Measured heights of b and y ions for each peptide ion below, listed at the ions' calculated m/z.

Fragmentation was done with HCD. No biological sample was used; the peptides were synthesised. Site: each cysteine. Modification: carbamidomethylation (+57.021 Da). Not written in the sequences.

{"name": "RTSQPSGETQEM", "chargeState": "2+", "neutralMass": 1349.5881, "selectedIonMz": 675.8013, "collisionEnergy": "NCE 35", "peaks": [[150.058,36,"y1"],[258.156,3,"b2"],[279.101,5,"y2"],[345.188,9,"b3"],[357.680,1,"b7(2+)"],[407.159,2,"y3"],[422.201,4,"b8(2+)"],[472.725,9,"b9(2+)"],[473.247,100,"b4"],[508.207,2,"y4"],[570.299,3,"b5"],[601.276,5,"b11(2+)"],[657.331,27,"b6"],[694.271,2,"y6"],[714.353,20,"b7"],[843.396,65,"b8"],[878.356,7,"y8"],[944.443,23,"b9"],[1072.502,26,"b10"],[1201.544,10,"b11"]]}

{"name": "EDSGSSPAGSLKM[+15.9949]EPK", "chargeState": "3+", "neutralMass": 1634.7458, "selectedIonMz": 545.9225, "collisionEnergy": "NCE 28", "peaks": [[147.113,13,"y1"],[244.166,15,"y2"],[245.077,10,"b2"],[332.109,6,"b3"],[453.242,5,"y8(2+)"],[488.760,4,"y9(2+)"],[537.287,100,"y10(2+)"],[580.803,63,"y11(2+)"],[624.319,49,"y12(2+)"],[648.339,4,"y5"],[652.829,64,"y13(2+)"],[696.345,47,"y14(2+)"],[753.859,7,"y15(2+)"],[1073.566,5,"y10"]]}

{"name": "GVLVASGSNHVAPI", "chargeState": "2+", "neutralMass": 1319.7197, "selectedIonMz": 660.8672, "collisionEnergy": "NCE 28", "peaks": [[157.097,8,"b2"],[229.155,100,"y2"],[270.181,56,"b3"],[300.192,7,"y3"],[369.250,13,"b4"],[440.287,7,"b5"],[441.227,1,"y9(2+)"],[461.741,1,"b10(2+)"],[476.746,1,"y10(2+)"],[511.275,1,"b11(2+)"],[526.280,1,"y11(2+)"],[527.319,3,"b6"],[536.319,1,"y5"],[546.793,1,"b12(2+)"],[582.822,1,"y12(2+)"],[584.340,1,"b7"],[595.320,1,"b13(2+)"],[650.362,1,"y6"],[671.372,1,"b8"],[737.394,2,"y7"],[794.416,10,"y8"],[881.448,22,"y9"],[922.474,4,"b10"],[952.485,40,"y10"],[1021.543,9,"b11"],[1051.553,13,"y11"],[1092.580,48,"b12"],[1164.637,3,"y12"]]}

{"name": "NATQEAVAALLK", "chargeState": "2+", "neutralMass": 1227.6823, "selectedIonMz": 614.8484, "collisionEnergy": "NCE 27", "peaks": [[147.113,12,"y1"],[186.087,59,"b2"],[260.197,15,"y2"],[287.135,20,"b3"],[373.281,10,"y3"],[415.194,5,"b4"],[444.318,16,"y4"],[471.785,11,"y9(2+)"],[515.355,35,"y5"],[522.308,38,"y10(2+)"],[544.236,11,"b5"],[557.827,3,"y11(2+)"],[614.424,24,"y6"],[615.273,6,"b6"],[685.461,64,"y7"],[714.342,5,"b7"],[785.379,3,"b8"],[814.503,100,"y8"],[856.416,3,"b9"],[942.562,90,"y9"],[1043.609,96,"y10"],[1114.647,3,"y11"]]}

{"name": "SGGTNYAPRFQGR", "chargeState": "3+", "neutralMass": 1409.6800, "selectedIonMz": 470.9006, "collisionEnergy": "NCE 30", "peaks": [[145.061,32,"b2"],[175.119,3,"y1"],[202.082,11,"b3"],[232.140,1,"y2"],[303.130,4,"b4"],[332.188,2,"y5(2+)"],[360.199,1,"y3"],[380.714,26,"y6(2+)"],[416.233,49,"y7(2+)"],[497.764,55,"y8(2+)"],[507.267,2,"y4"],[554.786,75,"y9(2+)"],[580.236,1,"b6"],[605.310,36,"y10(2+)"],[633.821,100,"y11(2+)"],[662.331,69,"y12(2+)"],[760.421,1,"y6"]]}

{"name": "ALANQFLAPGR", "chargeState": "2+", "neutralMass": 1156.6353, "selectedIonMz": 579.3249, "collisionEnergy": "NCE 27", "peaks": [[175.119,3,"y1"],[185.128,45,"b2"],[232.140,3,"y2"],[256.166,15,"b3"],[329.193,100,"y3"],[370.208,12,"b4"],[394.724,5,"y7(2+)"],[400.230,84,"y4"],[451.746,6,"y8(2+)"],[487.264,5,"y9(2+)"],[498.267,13,"b5"],[513.314,72,"y5"],[543.806,2,"y10(2+)"],[645.336,12,"b6"],[660.383,88,"y6"],[758.420,7,"b7"],[788.441,30,"y7"],[829.457,6,"b8"],[902.484,33,"y8"],[973.521,49,"y9"]]}